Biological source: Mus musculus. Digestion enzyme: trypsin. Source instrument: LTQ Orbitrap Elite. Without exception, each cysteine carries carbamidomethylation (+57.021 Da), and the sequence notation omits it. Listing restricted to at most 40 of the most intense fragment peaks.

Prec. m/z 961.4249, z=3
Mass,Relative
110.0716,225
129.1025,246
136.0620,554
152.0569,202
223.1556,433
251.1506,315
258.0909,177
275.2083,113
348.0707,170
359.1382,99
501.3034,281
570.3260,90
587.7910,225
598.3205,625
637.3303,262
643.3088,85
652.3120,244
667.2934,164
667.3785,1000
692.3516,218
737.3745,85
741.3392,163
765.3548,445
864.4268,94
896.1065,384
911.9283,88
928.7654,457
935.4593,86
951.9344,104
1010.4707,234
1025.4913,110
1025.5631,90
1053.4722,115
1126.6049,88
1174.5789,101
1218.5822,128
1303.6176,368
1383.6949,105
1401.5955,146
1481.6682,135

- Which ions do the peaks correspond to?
  imm. H 110.0716; y1-H2O 129.1025; a2 223.1556; b2 251.1506; int PC 258.0909; y2 275.2083; int PCT 359.1382; y4 501.3034; y5-H3PO4 570.3260; b10-H3PO4^2+ 587.7910; b5 637.3303; b11-H3PO4^2+ 652.3120; y6-H3PO4 667.3785; y13-H3PO4^2+ 692.3516; y13^2+ 741.3392; y6 765.3548; y7 864.4268; precursor-H3PO4^3+ 928.7654; y8 935.4593; b18-H3PO4^2+ 1010.4707; y10-H3PO4 1025.5631; y11-H3PO4 1126.6049; b10-H3PO4 1174.5789; b11-H3PO4 1303.6176; y13-H3PO4 1383.6949; b11 1401.5955; y13 1481.6682

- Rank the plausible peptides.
    HIKEEPLS[+79.9663]EEEPCTSTAVPS[+79.9663]PEKK (very strong)